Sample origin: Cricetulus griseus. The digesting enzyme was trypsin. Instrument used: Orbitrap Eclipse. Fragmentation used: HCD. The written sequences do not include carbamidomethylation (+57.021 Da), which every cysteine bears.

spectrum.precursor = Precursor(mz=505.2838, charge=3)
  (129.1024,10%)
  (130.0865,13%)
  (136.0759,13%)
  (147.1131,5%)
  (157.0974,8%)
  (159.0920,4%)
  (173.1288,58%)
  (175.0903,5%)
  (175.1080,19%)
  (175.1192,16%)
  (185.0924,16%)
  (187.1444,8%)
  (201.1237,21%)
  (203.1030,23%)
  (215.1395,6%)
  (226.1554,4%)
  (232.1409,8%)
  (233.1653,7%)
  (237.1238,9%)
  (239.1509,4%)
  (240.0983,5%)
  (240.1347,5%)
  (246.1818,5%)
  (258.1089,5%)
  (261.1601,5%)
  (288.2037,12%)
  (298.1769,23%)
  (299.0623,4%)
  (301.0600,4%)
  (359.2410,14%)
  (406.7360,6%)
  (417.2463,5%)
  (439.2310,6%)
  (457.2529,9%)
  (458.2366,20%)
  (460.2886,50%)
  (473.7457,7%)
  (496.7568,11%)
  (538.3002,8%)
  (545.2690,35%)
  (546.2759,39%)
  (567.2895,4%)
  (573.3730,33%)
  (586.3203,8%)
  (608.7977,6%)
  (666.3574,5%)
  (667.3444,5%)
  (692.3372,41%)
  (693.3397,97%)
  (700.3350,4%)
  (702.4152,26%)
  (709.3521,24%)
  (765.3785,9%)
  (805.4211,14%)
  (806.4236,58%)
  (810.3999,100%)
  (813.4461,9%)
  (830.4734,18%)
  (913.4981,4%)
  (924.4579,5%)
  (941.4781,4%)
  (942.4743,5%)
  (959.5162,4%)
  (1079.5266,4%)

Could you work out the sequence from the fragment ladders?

Precursor: m/z 505.2838; charge: 3+; neutral mass: 1512.830 Da.

y ions in order from the C-terminus, measured from water plus a proton (19.018):
y1 175.1192: +156.1014 = R
y2 288.2037: +113.0845 = L/I
y3 359.2410: +71.0373 = A
y4 460.2886: +101.0476 = T
y5 573.3730: +113.0844 = L/I
y6 702.4152: +129.0422 = E
y7 830.4734: +128.0582 = Q
y8 959.5162: +129.0428 = E
From the final y ion to the whole peptide (MH+): 554.32 = a stretch that the mass alone does not identify

That gives {554.32}EQELTALR; these steps do not settle the rest. Leu and Ile weigh the same, so both are written L.

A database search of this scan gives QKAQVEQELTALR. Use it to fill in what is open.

554.32 Da is QKAQV, whose residues add up to 554.318.
Whole peptide: calculated 1512.826 Da, measured 1512.830.

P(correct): 99%
Ions assigned:
y1 175.1192
b2-H2O 239.1509
b2-NH3 240.1347
y2 288.2037
y3 359.2410
y7-H2O++ 406.7360
b4-NH3 439.2310
y4 460.2886
b5-NH3 538.3002
y5 573.3730
b6-H2O 666.3574
b6-NH3 667.3444
y6 702.4152
y7-NH3 813.4461
y7 830.4734
b8 941.4781
y8 959.5162
Another precursor seems to contribute: TTIFSPEGR, charge 2, m/z 504.26; its peaks: b2 203.1030, y2 232.1409, y4 458.2366, y5 545.2690, y6 692.3372, y7 805.4211